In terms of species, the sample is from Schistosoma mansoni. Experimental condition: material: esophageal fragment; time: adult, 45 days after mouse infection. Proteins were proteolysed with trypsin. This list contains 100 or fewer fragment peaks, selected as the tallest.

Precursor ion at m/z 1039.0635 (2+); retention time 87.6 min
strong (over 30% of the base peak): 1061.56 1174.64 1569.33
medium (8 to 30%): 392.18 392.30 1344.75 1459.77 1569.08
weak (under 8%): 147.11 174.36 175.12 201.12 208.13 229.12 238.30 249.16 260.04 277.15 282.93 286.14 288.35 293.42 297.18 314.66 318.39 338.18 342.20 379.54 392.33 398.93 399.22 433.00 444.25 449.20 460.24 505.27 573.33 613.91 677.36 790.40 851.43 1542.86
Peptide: YLDLLDGILPISSPIEYR (confidence 99%)
Modifications: none | Elemental formula: C97H153N21O29 | Calculated mass: 2076.1143 Da | Mass error: -0.9 ppm | Bond coverage: 12 of 17 | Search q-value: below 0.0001 | Protein's organism: Schistosoma mansoni | Observed mass: 2076.112 Da | Residues whose order the peaks leave open: Y1-L2, P10-I11, P14-E16
Identified fragments: 175.12: y1, 201.12: int IS, 229.12: int LD, 249.16: a2, 277.15: b2, 286.14: int LDG, 338.18: y2, 342.20: int LDL, 392.18: b3, 399.22: int LLDG, 505.27: b4, 677.36: y5, 790.40: b7, 851.43: y7, 1061.56: y9, 1174.64: y10, 1344.75: y12, 1459.77: y13